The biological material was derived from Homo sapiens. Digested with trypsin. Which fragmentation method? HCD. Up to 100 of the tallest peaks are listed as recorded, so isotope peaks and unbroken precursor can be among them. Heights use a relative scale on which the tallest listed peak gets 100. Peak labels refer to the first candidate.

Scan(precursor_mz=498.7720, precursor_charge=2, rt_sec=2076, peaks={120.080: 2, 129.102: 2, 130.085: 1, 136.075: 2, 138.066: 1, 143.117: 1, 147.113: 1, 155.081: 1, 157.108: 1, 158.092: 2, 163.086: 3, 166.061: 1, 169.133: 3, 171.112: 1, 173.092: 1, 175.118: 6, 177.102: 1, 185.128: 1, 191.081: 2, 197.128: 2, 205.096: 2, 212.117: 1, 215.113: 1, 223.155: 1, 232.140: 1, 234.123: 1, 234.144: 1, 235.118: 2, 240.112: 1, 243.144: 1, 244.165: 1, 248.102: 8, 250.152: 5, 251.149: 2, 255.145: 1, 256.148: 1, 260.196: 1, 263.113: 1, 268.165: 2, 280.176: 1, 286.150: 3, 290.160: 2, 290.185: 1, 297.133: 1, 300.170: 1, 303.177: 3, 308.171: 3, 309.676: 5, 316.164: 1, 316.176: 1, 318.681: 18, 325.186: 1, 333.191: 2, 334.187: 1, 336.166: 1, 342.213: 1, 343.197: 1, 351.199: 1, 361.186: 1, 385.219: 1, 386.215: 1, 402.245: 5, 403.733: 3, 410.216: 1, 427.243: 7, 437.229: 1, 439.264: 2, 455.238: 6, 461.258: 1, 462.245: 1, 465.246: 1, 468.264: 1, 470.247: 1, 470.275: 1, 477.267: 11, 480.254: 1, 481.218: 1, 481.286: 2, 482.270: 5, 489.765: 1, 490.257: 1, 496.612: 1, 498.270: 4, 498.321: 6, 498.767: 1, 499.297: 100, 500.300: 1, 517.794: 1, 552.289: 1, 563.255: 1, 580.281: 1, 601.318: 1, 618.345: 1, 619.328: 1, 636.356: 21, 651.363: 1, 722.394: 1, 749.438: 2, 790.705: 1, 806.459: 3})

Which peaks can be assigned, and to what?
- y(1)+, 175.118
- y(2)+, 232.140
- y(3)+, 303.177
- y(4)+, 402.245
- y(5)++, 250.152
- y(6)+, 636.356
- y(6)++, 318.681
- y(7)+, 749.438
- y(8)+, 806.459
- y(8)++, 403.733
- b(1)+, 191.081
- b(2)+, 248.102
- b(3)+, 361.186
- y(1)-H2O+, 157.108
- y(1)-NH3+, 158.092
- y(2)-NH3+, 215.113
- y(3)-NH3+, 286.150
- y(4)-NH3+, 385.219
- y(5)-NH3+, 482.270
- y(6)-NH3+, 619.328
- a(1)+, 163.086
- a(3)+, 333.191
- parent-H2O++, 489.765
- parent-NH3++, 490.257
- parent++, 498.767
- internal-GI-CO, 143.117
- internal-PV-CO, 169.133
- internal-GI, 171.112
- internal-PV, 197.128
- internal-IH-CO, 223.155
- internal-HP, 235.118
- internal-IH, 251.149
- internal-PVA, 268.165
- internal-GIH, 308.171
- internal-PVAG, 325.186
- internal-HPV, 334.187
- immonium F, 120.080

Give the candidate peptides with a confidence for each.
[Carbamyl]-FGIHPVAGR - 0.99